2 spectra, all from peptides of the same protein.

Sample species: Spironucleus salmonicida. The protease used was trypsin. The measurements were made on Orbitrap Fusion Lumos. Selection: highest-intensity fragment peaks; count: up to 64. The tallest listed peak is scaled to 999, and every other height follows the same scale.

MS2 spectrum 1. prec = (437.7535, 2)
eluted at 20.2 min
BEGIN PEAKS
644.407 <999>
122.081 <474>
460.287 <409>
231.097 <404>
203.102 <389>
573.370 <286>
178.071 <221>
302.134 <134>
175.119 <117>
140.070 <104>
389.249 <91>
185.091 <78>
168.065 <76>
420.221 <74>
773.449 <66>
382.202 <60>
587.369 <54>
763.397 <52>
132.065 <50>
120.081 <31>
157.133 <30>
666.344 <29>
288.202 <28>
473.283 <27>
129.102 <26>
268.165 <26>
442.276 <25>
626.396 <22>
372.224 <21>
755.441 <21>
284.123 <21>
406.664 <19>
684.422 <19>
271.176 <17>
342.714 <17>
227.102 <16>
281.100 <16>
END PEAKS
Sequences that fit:
- TEAIATLR, probability 99%
Peak annotations:
BEGIN PEAKS
644.407 <999> y6
122.081 <474> unknown
460.287 <409> y4
231.097 <404> b2
203.102 <389> a2
573.370 <286> y5
178.071 <221> unknown
302.134 <134> b3
175.119 <117> y1
140.070 <104> unknown
389.249 <91> y3
185.091 <78> unknown
168.065 <76> unknown
420.221 <74> unknown
773.449 <66> y7
382.202 <60> unknown
587.369 <54> unknown
763.397 <52> unknown
132.065 <50> unknown
120.081 <31> unknown
157.133 <30> unknown
666.344 <29> unknown
288.202 <28> y2
473.283 <27> unknown
129.102 <26> unknown
268.165 <26> unknown
442.276 <25> y4-H2O
626.396 <22> y6-H2O
372.224 <21> y3-NH3
755.441 <21> y7-H2O
284.123 <21> b3-H2O
406.664 <19> unknown
684.422 <19> unknown
271.176 <17> y2-NH3
342.714 <17> unknown
227.102 <16> unknown
281.100 <16> unknown
END PEAKS

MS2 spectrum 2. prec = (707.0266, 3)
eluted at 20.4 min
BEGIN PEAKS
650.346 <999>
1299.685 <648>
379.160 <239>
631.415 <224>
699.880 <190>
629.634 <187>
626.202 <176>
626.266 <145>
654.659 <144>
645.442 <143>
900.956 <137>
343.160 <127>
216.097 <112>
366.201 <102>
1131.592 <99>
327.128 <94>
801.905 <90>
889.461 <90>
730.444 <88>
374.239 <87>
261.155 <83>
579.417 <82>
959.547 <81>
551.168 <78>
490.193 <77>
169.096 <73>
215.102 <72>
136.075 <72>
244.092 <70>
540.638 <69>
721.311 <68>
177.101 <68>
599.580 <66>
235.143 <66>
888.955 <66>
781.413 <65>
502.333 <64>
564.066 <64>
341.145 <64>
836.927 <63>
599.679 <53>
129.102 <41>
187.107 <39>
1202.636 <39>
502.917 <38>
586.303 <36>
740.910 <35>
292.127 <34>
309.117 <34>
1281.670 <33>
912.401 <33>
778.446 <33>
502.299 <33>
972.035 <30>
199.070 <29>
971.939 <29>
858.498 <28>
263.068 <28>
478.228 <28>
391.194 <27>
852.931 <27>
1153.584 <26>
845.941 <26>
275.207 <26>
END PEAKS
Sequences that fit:
- VDQSQYVPAGDTQVENLKK, probability 99%
Peak annotations:
BEGIN PEAKS
650.346 <999> y12^2+
1299.685 <648> y12
379.160 <239> int. SQY
631.415 <224> unknown
699.880 <190> y13^2+
629.634 <187> unknown
626.202 <176> unknown
626.266 <145> unknown
654.659 <144> unknown
645.442 <143> unknown
900.956 <137> unknown
343.160 <127> b3
216.097 <112> int. QS
366.201 <102> unknown
1131.592 <99> y10
327.128 <94> unknown
801.905 <90> unknown
889.461 <90> y16^2+ iso1
730.444 <88> y6
374.239 <87> unknown
261.155 <83> unknown
579.417 <82> unknown
959.547 <81> y8
551.168 <78> unknown
490.193 <77> unknown
169.096 <73> int. PA
215.102 <72> b2
136.075 <72> immonium Y
244.092 <70> int. DQ
540.638 <69> unknown
721.311 <68> b6
177.101 <68> unknown
599.580 <66> unknown
235.143 <66> unknown
888.955 <66> y16^2+
781.413 <65> y14^2+
502.333 <64> y4
564.066 <64> unknown
341.145 <64> int. PAGD
836.927 <63> y15-NH3^2+
599.679 <53> unknown
129.102 <41> y1-H2O
187.107 <39> a2
1202.636 <39> y11
502.917 <38> unknown
586.303 <36> unknown
740.910 <35> unknown
292.127 <34> int. QY
309.117 <34> unknown
1281.670 <33> y12-H2O
912.401 <33> unknown
778.446 <33> unknown
502.299 <33> unknown
972.035 <30> unknown
199.070 <29> unknown
971.939 <29> unknown
858.498 <28> y7
263.068 <28> unknown
478.228 <28> int. SQYV
391.194 <27> int. QYV
852.931 <27> unknown
1153.584 <26> unknown
845.941 <26> unknown
275.207 <26> y2
END PEAKS

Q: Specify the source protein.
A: Leucine-rich repeat protein (SS50377_10364, V6LWY7).

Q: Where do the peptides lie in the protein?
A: TEAIATLR (296-303), VDQSQYVPAGDTQVENLKK (429-447).

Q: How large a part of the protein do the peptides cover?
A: 27 of 652 amino acid residues (4%).